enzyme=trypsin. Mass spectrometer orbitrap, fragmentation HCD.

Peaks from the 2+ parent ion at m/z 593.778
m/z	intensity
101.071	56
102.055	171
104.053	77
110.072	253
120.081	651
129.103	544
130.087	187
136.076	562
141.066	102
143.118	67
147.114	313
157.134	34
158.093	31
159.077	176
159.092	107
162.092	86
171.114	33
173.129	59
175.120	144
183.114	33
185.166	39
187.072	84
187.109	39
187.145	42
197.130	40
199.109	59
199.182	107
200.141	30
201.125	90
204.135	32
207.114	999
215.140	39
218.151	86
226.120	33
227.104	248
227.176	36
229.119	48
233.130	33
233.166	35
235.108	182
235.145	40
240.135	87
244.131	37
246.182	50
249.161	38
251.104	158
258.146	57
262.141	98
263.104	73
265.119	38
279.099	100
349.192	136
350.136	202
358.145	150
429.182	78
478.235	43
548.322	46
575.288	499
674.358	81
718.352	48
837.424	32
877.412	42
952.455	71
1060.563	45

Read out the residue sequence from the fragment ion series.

The precursor m/z of 593.778 at charge 2+ translates to a neutral mass of 1185.541 Da.

The y ions, taken from the C-terminus, build up from water plus a proton (19.018):
y1 147.114: +128.096 = K
y2 218.151: +71.037 = A
y3 349.192: +131.041 = M
y4 478.235: +129.043 = E
y5 575.288: +97.053 = P
y6 674.358: +99.070 = V
y7 837.424: +163.066 = Y
y8 952.455: +115.031 = D
From the last y ion to the intact peptide (MH+): 234.09 = a mass that would fit A + Y, or F + S, or H + P

b series, N-terminal end first, starting from the mass of a proton (1.007):
b2 235.108: +234.101 = a mass that would fit A + Y, or F + S, or H + P
b3 350.136: +115.028 = D

What the steps support is [234.101 Da]DYVPEMAK; they leave the rest open.

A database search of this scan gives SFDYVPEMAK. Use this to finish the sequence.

234.101: SF, 234.100 by calculation
Whole peptide: calculated 1185.538 Da, measured 1185.541.

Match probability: 99%
Fragment ions: 147.11 y(1), 218.15 y(2), 349.19 y(3), 478.24 y(4), 575.29 y(5), 674.36 y(6), 837.42 y(7), 952.46 y(8), 235.11 b(2), 350.14 b(3), 129.10 y(1)-H2O, 130.09 y(1)-NH3, 200.14 y(2)-H2O, 201.13 y(2)-NH3, 207.11 a(2), 197.13 VP internal, 199.11 PE-CO internal, 227.10 PE internal, 251.10 DY-CO internal, 263.10 FD internal, 279.10 DY internal, 358.15 PEM internal, 429.18 PEMA internal, 102.06 E immonium, 104.05 M immonium, 120.08 F immonium, 136.08 Y immonium